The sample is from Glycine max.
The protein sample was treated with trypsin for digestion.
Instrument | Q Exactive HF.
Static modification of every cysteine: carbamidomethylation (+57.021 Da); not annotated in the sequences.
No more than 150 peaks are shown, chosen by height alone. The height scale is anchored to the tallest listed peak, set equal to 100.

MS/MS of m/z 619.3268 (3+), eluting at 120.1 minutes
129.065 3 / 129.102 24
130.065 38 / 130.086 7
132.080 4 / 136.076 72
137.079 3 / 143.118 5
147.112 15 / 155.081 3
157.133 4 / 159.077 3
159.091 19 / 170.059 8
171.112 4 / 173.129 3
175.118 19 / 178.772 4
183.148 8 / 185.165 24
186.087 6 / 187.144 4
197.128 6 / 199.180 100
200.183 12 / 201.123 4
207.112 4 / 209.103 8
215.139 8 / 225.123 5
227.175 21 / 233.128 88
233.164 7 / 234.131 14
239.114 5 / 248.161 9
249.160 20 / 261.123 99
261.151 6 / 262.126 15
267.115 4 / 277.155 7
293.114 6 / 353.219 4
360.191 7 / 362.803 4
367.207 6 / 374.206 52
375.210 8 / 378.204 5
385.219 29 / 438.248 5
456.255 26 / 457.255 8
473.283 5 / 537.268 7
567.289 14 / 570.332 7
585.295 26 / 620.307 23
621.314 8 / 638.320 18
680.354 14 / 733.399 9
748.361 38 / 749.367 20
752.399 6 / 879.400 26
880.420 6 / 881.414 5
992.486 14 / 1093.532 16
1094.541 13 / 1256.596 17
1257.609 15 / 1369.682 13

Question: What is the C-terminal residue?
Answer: K, lysine.

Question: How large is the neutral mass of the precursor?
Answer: Take the m/z, subtract 1.00728, multiply what remains by 3, and you get 1854.959 Da.

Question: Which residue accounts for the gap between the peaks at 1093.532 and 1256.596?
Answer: Here the gap is 163.064, a match for tyrosine (Y) with its residue mass of 163.063.

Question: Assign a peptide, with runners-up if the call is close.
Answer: LLPYLYTLMYEAHTK
Conf.: secure, 99%
Lower-ranked matches: n/a

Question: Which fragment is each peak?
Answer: 199.18 (a(2)), 261.12 (int PY), 233.13 (int PY-CO), 136.08 (imm(Y)), 374.21 (int LPY), 748.36 (y(6)), 385.22 (y(3)), 879.40 (y(7)), 456.26 (y(4)), 585.30 (y(5)), 129.10 (y(1)-H2O), 227.18 (b(2)), 749.37 (y(6) iso1), 249.16 (int YL-CO), 638.32 (int PYLYT), 1256.60 (y(10)), 1093.53 (y(9)), 262.13 (int PY iso1), 147.11 (y(1)), 1257.61 (y(10) iso1), 992.49 (y(8)), 234.13 (int PY-CO iso1), 567.29 (y(5)-H2O), 1369.68 (y(11)), 1094.54 (y(9) iso1), 200.18 (a(2) iso1), 248.16 (y(2)), 457.26 (y(4) iso1), 215.14 (int TL), 375.21 (int LPY iso1), 209.10 (int AH), 277.16 (int YL), 537.27 (int PYLY), 130.09 (y(1)-NH3), 360.19 (int LYT-H2O), 197.13 (int TL-H2O), 367.21 (y(3)-H2O), 293.11 (int YE), 438.25 (y(4)-H2O), 378.20 (int LYT), 239.11 (int HT), 187.14 (int TL-CO), 137.08 (imm(Y) iso1)

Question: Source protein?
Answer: alpha-glucosidase (LOC100777498, I1MG74), residues 679 to 693.